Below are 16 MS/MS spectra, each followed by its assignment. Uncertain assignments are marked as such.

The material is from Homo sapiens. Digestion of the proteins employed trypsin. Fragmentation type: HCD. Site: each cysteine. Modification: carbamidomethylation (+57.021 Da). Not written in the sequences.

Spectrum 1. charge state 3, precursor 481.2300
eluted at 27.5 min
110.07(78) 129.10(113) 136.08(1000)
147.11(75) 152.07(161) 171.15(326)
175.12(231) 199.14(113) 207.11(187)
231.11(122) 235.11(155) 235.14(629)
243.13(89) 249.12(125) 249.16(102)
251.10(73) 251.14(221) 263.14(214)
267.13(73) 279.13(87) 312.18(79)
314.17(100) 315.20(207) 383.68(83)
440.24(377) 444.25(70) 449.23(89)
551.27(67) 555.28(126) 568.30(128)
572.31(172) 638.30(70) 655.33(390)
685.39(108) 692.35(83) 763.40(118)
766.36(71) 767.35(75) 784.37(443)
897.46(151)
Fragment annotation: 110.07 (imm. H), 136.08 (imm. Y), 175.12 (y1), 249.16 (a2), 312.18 (y2), 440.24 (y4)
Ranking:
1. YLAYM(ox)ESKGAHR - 85%
2. other - 15%
Modified residues: oxidation on M5; Protein: Lysine-specific demethylase 4C (KDM4C, Q9H3R0); Species: Homo sapiens

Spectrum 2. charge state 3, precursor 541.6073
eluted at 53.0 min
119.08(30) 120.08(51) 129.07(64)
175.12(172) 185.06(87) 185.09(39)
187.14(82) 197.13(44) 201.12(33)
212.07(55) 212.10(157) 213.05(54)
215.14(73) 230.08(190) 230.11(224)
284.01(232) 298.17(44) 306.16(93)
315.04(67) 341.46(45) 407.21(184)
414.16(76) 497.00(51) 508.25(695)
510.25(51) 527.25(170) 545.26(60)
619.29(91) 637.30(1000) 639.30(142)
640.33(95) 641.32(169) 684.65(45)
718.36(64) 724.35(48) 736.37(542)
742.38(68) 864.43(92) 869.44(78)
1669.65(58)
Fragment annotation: 175.12 (y1), 187.14 (int TL-CO), 197.13 (int TL-H2O), 212.07 (b2-H2O), 212.10 (int TQ-H2O), 213.05 (b2-NH3), 215.14 (int TL), 230.08 (b2), 230.11 (int TQ), 306.16 (y2), 407.21 (y3), 414.16 (b4-H2O), 508.25 (y4), 527.25 (b5-H2O), 545.26 (b5), 619.29 (y5-H2O), 637.30 (y5), 640.33 (b6-H2O), 641.32 (b6-NH3), 718.36 (y6-H2O), 736.37 (y6), 864.43 (y7), 869.44 (b8-H2O)
Ranking:
1. DNTTLLTQVQ(deam)TTMR - 99%
Modified residues: deamidation on Q10; Protein: Dynactin subunit 2 (DCTN2, Q13561); Species: Homo sapiens

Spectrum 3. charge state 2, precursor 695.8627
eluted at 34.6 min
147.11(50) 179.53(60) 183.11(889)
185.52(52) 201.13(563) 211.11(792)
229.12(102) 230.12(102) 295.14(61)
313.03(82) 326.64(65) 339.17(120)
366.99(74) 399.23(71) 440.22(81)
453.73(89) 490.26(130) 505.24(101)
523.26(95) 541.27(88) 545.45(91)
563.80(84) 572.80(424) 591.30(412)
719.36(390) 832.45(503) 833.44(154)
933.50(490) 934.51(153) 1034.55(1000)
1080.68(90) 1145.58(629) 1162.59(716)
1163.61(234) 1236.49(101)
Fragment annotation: 147.11 (y1), 201.13 (a2), 211.11 (b2-H2O), 229.12 (b2), 230.12 (int QT), 339.17 (b3-H2O), 440.22 (b4-H2O), 490.26 (y4), 541.27 (b5-H2O), 572.80 (y10-H2O(2+)), 591.30 (y5), 719.36 (y6), 832.45 (y7), 933.50 (y8), 1034.55 (y9), 1145.58 (y10-NH3), 1162.59 (y10)
Ranking:
1. (ac)-SVQTTLQTDEVK - 99%
Modified residues: acetylation on the N-terminus

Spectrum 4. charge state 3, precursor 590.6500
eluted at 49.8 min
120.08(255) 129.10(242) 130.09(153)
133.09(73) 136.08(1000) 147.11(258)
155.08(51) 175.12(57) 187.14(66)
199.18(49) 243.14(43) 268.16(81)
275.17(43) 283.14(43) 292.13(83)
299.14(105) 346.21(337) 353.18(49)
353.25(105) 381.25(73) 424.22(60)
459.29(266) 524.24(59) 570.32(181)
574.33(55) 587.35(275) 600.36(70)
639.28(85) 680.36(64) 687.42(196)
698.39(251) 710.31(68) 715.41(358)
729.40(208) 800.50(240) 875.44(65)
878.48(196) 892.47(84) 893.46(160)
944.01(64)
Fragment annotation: 129.10 (y1-H2O), 130.09 (y1-NH3), 136.08 (imm. Y), 147.11 (y1), 243.14 (int IE), 275.17 (y2), 292.13 (int YQ), 346.21 (y3), 459.29 (y4), 570.32 (y5-NH3), 587.35 (y5), 600.36 (b5), 698.39 (y6-NH3), 715.41 (y6), 729.40 (b6), 875.44 (b7-NH3), 878.48 (y7), 892.47 (b7)
Ranking:
1. MNKLIEYYQQLAQK - 90%
Modified residues: none; Protein: Dynactin subunit 4 (DCTN4, Q9UJW0); Species: Homo sapiens

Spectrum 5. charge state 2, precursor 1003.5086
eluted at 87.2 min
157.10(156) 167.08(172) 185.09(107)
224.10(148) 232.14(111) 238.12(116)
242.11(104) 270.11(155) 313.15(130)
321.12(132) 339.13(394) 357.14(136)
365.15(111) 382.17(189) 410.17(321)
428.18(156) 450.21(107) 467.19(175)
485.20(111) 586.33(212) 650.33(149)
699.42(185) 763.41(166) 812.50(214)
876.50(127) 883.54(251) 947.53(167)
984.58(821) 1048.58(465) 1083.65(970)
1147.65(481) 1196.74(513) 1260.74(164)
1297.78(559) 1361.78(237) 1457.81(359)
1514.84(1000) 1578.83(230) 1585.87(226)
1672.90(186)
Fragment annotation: 232.14 (y2), 242.11 (a3), 270.11 (b3), 313.15 (int GPSA), 339.13 (b4-H2O), 357.14 (b4), 410.17 (b5-H2O), 428.18 (b5), 450.21 (y4), 467.19 (b6-H2O), 485.20 (b6), 586.33 (y6-CH4SO), 650.33 (y6), 699.42 (y7-CH4SO), 763.41 (y7), 812.50 (y8-CH4SO), 876.50 (y8), 883.54 (y9-CH4SO), 947.53 (y9), 984.58 (y10-CH4SO), 1048.58 (y10), 1083.65 (y11-CH4SO), 1147.65 (y11), 1196.74 (y12-CH4SO), 1260.74 (y12), 1297.78 (y13-CH4SO), 1361.78 (y13), 1457.81 (y14-CH4SO), 1514.84 (y15-CH4SO), 1578.83 (y15), 1585.87 (y16-CH4SO), 1672.90 (y17-CH4SO)
Ranking:
1. DGPSAGCTIVTALLSLAM(ox)GR - 99%
Modified residues: oxidation on M18; Protein: Lon protease homolog, mitochondrial (LONP1, P36776); Species: Homo sapiens

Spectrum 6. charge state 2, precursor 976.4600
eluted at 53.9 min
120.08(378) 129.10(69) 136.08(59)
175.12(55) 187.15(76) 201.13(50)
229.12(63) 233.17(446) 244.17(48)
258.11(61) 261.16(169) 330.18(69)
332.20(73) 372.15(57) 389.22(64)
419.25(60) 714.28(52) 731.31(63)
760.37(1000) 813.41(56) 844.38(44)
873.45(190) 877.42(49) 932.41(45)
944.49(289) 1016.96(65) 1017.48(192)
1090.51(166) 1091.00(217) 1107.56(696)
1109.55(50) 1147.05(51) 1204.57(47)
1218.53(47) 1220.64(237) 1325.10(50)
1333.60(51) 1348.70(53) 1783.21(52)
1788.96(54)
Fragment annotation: 136.08 (imm. Y), 175.12 (y1), 201.13 (a2), 229.12 (b2), 372.15 (int ENQ), 419.25 (y3), 714.28 (b6-NH3), 731.31 (b6), 760.37 (y6), 844.38 (b7), 873.45 (y7), 944.49 (y8), 1107.56 (y9), 1220.64 (y10), 1348.70 (y11)
Ranking:
1. VEMENQIYAIPEDIMR selected as M+1 - 80%
2. VEMEN(deam)QIYAIPEDIMR - 10%
The extra dalton could be deamidation or an isotope peak.
Protein: Hexokinase-2 (HK2, P52789); Species: Homo sapiens

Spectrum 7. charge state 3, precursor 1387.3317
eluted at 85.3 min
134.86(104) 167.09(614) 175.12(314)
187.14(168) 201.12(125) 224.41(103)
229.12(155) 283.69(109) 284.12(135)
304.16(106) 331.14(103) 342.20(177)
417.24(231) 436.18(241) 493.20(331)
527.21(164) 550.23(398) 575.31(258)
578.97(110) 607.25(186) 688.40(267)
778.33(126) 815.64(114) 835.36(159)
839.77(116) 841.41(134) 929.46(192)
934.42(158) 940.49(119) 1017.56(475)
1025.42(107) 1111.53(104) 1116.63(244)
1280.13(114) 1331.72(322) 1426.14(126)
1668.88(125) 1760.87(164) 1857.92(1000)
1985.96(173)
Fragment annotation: 175.12 (y1), 201.12 (a2), 229.12 (b2), 284.12 (int PGE), 304.16 (y2), 342.20 (b3), 417.24 (y3), 527.21 (int PGEQD), 575.31 (y5), 688.40 (y6), 929.46 (y17(2+)), 940.49 (b8), 1017.56 (y9), 1116.63 (y10), 1331.72 (y12), 1760.87 (y16), 1857.92 (y17), 1985.96 (y19)
Ranking:
1. LDLLEEQVAGAMQACGQLCSGAPGEQDSQVSEILSALER - 90%
Modified residues: only the fixed ones; Protein: EMILIN-1 (EMILIN1, Q9Y6C2); Species: Homo sapiens

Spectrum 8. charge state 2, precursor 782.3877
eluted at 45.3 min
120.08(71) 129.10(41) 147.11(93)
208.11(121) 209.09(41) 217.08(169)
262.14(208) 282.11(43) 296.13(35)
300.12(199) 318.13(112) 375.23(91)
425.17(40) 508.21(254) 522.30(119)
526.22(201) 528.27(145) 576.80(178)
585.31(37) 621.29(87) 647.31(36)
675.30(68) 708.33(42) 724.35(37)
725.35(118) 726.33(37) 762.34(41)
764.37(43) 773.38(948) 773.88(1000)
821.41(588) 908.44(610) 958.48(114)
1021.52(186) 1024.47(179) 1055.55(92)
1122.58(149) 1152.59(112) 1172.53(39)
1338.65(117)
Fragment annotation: 120.08 (imm. F), 129.10 (y1-H2O), 147.11 (y1), 208.11 (b2-H2O), 209.09 (b2-NH3), 217.08 (int SQ(deam)), 262.14 (y2), 282.11 (int PSD-H2O), 296.13 (b3-NH3), 300.12 (int PSD), 318.13 (int SQ(deam)T), 375.23 (y3), 425.17 (b4-NH3), 522.30 (y4), 526.22 (b5-NH3), 528.27 (int PSQ(deam)TL), 675.30 (int PSDFLD), 724.35 (y6), 725.35 (b7-H2O), 726.33 (b7-NH3), 773.38 (p-H2O(2+)), 773.88 (p-H2O(2+) 13C), 821.41 (y7), 908.44 (y8), 1021.52 (y9), 1024.47 (b10-H2O), 1122.58 (y10), 1338.65 (y12)
Ranking:
1. QPSQ(deam)TLSPSDFLDK - 99%
Modified residues: deamidation on Q4; Protein: Glycine receptor subunit alpha-2 (GLRA2, P23416); Species: Homo sapiens

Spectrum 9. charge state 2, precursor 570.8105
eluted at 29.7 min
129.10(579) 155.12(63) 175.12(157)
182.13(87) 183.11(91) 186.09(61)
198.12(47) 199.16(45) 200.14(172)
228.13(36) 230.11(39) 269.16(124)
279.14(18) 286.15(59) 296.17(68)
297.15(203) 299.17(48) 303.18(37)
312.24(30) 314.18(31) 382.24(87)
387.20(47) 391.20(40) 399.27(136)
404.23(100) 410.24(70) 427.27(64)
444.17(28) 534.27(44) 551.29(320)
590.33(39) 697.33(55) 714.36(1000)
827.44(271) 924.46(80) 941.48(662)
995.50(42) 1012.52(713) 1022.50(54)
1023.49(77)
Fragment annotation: 175.12 (y1), 182.13 (b2-H2O), 183.11 (b2-NH3), 186.09 (int AN), 200.14 (b2), 228.13 (int NI), 230.11 (int TQ), 286.15 (y2-NH3), 296.17 (b3-H2O), 297.15 (b3-NH3), 299.17 (int ANI), 303.18 (y2), 314.18 (b3), 387.20 (y3-NH3), 391.20 (int NIY), 399.27 (a4), 404.23 (y3), 410.24 (b4-NH3), 427.27 (b4), 534.27 (y4-NH3), 551.29 (y4), 590.33 (b5), 697.33 (y5-NH3), 714.36 (y5), 827.44 (y6), 924.46 (y7-NH3), 941.48 (y7), 995.50 (y8-NH3), 1012.52 (y8)
Ranking:
1. KANIYFTQR - 99%
Modified residues: none; Protein: Aurora kinase A- and ninein-interacting protein (AUNIP, Q9H7T9); Species: Homo sapiens

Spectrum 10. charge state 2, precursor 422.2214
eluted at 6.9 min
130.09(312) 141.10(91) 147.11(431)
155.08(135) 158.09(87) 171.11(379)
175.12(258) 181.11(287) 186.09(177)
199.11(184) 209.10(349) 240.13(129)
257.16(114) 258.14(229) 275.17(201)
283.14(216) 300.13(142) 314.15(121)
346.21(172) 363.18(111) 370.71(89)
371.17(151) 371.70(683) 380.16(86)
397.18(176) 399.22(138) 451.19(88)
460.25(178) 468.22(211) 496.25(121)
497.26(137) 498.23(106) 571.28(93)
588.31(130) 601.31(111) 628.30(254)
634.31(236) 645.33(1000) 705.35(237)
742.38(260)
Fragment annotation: 130.09 (y1-NH3), 147.11 (y1), 155.08 (int PG), 158.09 (int GQ-CO), 171.11 (a2), 186.09 (int GQ), 199.11 (b2), 257.16 (y2-H2O), 258.14 (y2-NH3), 275.17 (y2), 283.14 (int PGQ), 300.13 (int GQN), 314.15 (int QNA), 346.21 (y3), 363.18 (y7-NH3(2+)), 371.17 (int GQNA), 371.70 (y7(2+)), 397.18 (int PGQN), 460.25 (y4), 468.22 (int PGQNA), 498.23 (b5), 571.28 (y5-NH3), 588.31 (y5), 628.30 (y6-NH3), 645.33 (y6), 742.38 (y7)
Ranking:
1. TPGQNAQK - 99%
Modified residues: none; Protein: Eukaryotic translation initiation factor 4 gamma 2 (EIF4G2, P78344); Species: Homo sapiens

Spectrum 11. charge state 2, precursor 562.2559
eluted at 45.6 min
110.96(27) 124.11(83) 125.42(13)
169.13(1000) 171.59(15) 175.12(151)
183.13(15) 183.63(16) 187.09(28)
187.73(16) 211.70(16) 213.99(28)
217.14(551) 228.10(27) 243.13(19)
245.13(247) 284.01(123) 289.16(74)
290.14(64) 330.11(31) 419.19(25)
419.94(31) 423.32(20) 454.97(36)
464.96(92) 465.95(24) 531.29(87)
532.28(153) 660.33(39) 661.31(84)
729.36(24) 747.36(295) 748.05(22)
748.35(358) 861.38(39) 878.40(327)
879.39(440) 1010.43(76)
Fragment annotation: 175.12 (y1), 217.14 (a2), 243.13 (int EL), 245.13 (b2), 290.14 (y2), 419.19 (y3), 532.28 (y4), 661.31 (y5), 748.35 (y6), 861.38 (y7-H2O), 879.39 (y7), 1010.43 (y8)
Ranking:
1. LMMSELEN(deam)R - 99%
Modified residues: deamidation on N8; Protein: Adenylate kinase 4, mitochondrial (AK4, P27144); Species: Homo sapiens

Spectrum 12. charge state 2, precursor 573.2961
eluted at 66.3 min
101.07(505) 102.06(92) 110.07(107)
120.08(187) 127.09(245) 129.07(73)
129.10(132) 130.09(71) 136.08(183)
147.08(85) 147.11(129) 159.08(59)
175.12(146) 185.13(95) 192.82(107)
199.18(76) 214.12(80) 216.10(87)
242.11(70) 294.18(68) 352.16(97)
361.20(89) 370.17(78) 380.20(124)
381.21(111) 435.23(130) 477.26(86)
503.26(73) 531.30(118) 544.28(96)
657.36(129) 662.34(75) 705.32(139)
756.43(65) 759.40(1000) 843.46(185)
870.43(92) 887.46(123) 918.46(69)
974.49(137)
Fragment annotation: 101.07 (imm. Q), 175.12 (y1), 242.11 (b2-NH3), 361.20 (y2), 370.17 (b3-NH3), 380.20 (y6(2+)), 531.30 (y4), 662.34 (y5), 759.40 (y6), 870.43 (y7-NH3), 887.46 (y7), 974.49 (y8)
Ranking:
1. (carb)-KSQPMGLWR - 99%
Modified residues: carbamylation on the N-terminus; Protein: Zinc-alpha-2-glycoprotein (AZGP1, P25311); Species: Homo sapiens

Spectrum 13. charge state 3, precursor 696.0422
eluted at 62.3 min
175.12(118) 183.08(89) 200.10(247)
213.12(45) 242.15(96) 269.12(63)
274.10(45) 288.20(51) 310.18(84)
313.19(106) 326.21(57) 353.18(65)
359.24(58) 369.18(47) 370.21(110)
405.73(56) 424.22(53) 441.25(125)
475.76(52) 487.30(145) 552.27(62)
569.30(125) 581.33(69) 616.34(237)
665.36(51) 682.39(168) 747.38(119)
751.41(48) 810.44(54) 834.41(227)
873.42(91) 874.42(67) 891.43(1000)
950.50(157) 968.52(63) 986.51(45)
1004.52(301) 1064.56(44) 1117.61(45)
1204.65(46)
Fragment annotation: 175.12 (y1), 183.08 (b2-NH3), 200.10 (b2), 242.15 (int QL), 288.20 (y2), 313.19 (b3), 359.24 (y3), 370.21 (int QLQ), 424.22 (b4-NH3), 441.25 (b4), 487.30 (y4), 552.27 (b5-NH3), 569.30 (b5), 616.34 (y5), 665.36 (b6-NH3), 682.39 (b6), 747.38 (y6), 810.44 (b7), 834.41 (y7), 873.42 (y8-H2O), 891.43 (y8), 950.50 (b9-H2O), 968.52 (b9), 986.51 (y9-H2O), 1004.52 (y9)
Ranking:
1. AQLQQIQASLLGSMEQALR selected as M+1 - 90%
Modified residues: none; Protein: Hexokinase-3 (HK3, P52790); Species: Homo sapiens

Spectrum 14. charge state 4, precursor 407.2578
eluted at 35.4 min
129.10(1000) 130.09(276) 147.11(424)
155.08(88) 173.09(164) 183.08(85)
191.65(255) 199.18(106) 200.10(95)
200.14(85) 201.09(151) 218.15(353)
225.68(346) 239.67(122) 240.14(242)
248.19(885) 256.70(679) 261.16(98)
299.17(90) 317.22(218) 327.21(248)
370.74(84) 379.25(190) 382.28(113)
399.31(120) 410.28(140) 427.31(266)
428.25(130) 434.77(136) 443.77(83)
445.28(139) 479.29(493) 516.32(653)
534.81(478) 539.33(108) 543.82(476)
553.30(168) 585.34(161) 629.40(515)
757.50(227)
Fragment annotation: 129.10 (b2(2+)), 130.09 (y1-NH3), 147.11 (y1), 173.09 (int EA-CO), 183.08 (int EA-H2O), 200.10 (int AQ), 200.14 (y2-H2O), 201.09 (int EA), 218.15 (y2), 299.17 (int AQV), 317.22 (y3), 370.74 (b7(2+)), 379.25 (y7(2+)), 399.31 (a4), 410.28 (b4-NH3), 427.31 (b4), 428.25 (y4-NH3), 434.77 (y8-H2O(2+)), 443.77 (y8(2+)), 445.28 (y4), 479.29 (y9(2+)), 516.32 (y5), 534.81 (y10-H2O(2+)), 543.82 (y10(2+)), 629.40 (y6), 757.50 (y7)
Ranking:
1. KKAVIEAEKIAQVAK - 99%
Modified residues: none; Protein: Erlin-1 (ERLIN1, O75477); Species: Homo sapiens

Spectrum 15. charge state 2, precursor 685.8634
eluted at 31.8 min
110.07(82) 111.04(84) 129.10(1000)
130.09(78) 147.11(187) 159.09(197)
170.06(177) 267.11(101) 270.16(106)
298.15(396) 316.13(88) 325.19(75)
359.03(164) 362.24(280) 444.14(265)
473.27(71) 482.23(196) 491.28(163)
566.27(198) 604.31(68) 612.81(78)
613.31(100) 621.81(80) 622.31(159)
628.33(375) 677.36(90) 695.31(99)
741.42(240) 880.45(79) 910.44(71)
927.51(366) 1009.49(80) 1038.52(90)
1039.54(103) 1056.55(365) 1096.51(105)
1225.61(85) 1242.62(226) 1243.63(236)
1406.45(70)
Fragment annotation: 110.07 (imm. H), 129.10 (y1-H2O), 130.09 (y1-NH3), 147.11 (y1), 159.09 (imm. W), 267.11 (int HE), 298.15 (b2-NH3), 316.13 (int WE), 362.24 (y3), 473.27 (y4-H2O), 482.23 (int HESK), 491.28 (y4), 566.27 (int EWLH), 604.31 (b9-NH3(2+)), 612.81 (b9(2+)), 613.31 (y9-NH3(2+)), 621.81 (y9(2+)), 628.33 (y5), 677.36 (p-NH3(2+)), 741.42 (y6), 880.45 (b6), 927.51 (y7), 1009.49 (b7), 1038.52 (y8-H2O), 1039.54 (y8-NH3), 1056.55 (y8), 1096.51 (b8), 1225.61 (y9-NH3), 1242.62 (y9), 1243.63 (y9 13C)
Ranking:
1. KWEWLHESKK - 99%
Modified residues: none; Protein: Aurora kinase A- and ninein-interacting protein (AUNIP, Q9H7T9); Species: Homo sapiens

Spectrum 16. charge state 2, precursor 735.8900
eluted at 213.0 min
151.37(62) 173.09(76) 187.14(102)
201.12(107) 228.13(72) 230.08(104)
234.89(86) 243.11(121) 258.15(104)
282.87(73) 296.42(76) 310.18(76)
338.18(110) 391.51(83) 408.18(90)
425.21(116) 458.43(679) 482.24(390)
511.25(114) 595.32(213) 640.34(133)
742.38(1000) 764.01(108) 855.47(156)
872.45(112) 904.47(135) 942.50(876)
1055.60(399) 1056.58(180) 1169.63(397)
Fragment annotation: 173.09 (b2), 201.12 (int LS), 228.13 (int NL), 243.11 (int QN), 258.15 (int LGS), 338.18 (y2), 408.18 (y3-NH3), 425.21 (y3), 482.24 (y4), 511.25 (b5-NH3), 595.32 (y5), 640.34 (y11-H2O(2+)), 742.38 (y6), 855.47 (y7), 942.50 (y8), 1055.60 (y9), 1169.63 (y10)
Ranking:
1. TAQNLSIFLGSYR selected as M+1 - 90%
Modified residues: none; Protein: Protein diaphanous homolog 2 (DIAPH2, O60879); Species: Homo sapiens